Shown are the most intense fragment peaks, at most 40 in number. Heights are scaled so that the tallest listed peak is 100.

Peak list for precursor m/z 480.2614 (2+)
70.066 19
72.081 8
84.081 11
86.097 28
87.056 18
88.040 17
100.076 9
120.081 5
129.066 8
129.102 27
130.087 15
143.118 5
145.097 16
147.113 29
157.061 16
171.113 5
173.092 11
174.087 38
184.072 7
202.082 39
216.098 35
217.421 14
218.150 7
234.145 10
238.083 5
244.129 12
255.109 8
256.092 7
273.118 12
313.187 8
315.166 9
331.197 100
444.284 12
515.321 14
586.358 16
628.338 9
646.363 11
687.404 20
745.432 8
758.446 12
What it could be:
  NSATAALPSK, 99%
Formula: C40H70N12O15
Error: -0.1 ppm
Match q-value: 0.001
Protein: Treacle protein (Tcof1, O08784)
Residues: 111-120
Protein's organism: Mus musculus
Neutral mass: 958.508 Da
Termini: one end was not made by the enzyme
Annotation: 331.197: y3, 202.082: b2, 174.087: a2, 147.113: y1, 86.097: L/I immonium, 129.102: y1-H2O, 687.404: y7, 70.066: P immonium, 87.056: a1, 145.097: internal-AT-CO, 586.358: y6, 130.087: y1-NH3, 515.321: y5, 244.129: internal-ATA, 444.284: y4, 273.118: b3, 758.446: y8, 173.092: internal-AT, 84.081: K-NH3 immonium, 234.145: y2, 315.166: internal-ATAA, 255.109: b3-H2O, 313.187: y3-H2O, 184.072: b2-H2O, 256.092: b3-NH3

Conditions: Organism(s): Mus musculus. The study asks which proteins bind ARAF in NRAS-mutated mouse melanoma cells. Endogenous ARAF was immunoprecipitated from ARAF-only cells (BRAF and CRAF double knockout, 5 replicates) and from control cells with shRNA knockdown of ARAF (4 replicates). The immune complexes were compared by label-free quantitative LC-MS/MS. Sample conditions: strain: NRAS-mutated mouse melanoma cells; material: cultured melanoma cells; medium: HAM F-12 with 10% fetal bovine serum; extract: anti-ARAF immunoprecipitation, on-bead tryptic digest. Proteins were subjected to digestion with trypsin. Note that the data were acquired on Q Exactive HF-X with HCD fragmentation.